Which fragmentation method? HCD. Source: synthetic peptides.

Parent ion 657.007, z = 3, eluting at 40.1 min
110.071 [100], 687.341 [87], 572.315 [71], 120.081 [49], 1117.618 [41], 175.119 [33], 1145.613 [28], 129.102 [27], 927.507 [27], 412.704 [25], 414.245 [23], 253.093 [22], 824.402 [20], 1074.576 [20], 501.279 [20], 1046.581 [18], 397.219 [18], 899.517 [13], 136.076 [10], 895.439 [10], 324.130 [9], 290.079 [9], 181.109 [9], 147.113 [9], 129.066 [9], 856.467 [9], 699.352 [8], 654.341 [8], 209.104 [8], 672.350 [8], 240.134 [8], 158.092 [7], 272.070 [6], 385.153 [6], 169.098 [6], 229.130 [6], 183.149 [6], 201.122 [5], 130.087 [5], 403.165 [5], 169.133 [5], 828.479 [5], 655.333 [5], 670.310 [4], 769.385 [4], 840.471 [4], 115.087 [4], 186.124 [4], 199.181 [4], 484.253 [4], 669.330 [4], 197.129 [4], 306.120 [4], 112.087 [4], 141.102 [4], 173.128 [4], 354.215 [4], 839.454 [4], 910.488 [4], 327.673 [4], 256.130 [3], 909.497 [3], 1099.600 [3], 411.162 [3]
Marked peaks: 175.12 y1 | 414.25 y4 | 501.28 y5 | 572.32 y6 | 687.34 y7 | 824.40 y8 | 412.70 y8^2 | 895.44 y9 | 840.47 y16^2 | 290.08 b2 | 403.17 b3 | 672.35 b5 | 856.47 b7 | 927.51 b8 | 1074.58 b9 | 1145.61 b10 | 699.35 b12^2 | 158.09 y1-NH3 | 229.13 y2-NH3 | 397.22 y4-NH3 | 484.25 y5-NH3 | 669.33 y7-H2O | 670.31 y7-NH3 | 272.07 b2-H2O | 385.15 b3-H2O | 654.34 b5-H2O | 327.67 b5-H2O^2 | 909.50 b8-H2O | 910.49 b8-NH3 | 769.39 b14-H2O^2 | 828.48 a7 | 899.52 a8 | 1046.58 a9 | 1117.62 a10 | 141.10 PA-CO internal | 169.10 PA internal | 181.11 AH-CO internal | 209.10 AH internal | 240.13 PAA internal | 253.09 HD internal | 256.13 ASP internal | 324.13 AHD internal | 411.16 HDAS internal | 110.07 immonium H | 112.09 immonium R-NH3 | 120.08 immonium F
Match: EC[+57.0215]LLRLAAFAHDASPAAR
Conf.: very strong
Modified residues: carbamidomethylation on C2 | Elemental formula: C85H137N27O25S | Bond coverage: 12 of 17 | Stretches of unproven order: E1-C2, L4-R5, L6-A7, P15-A17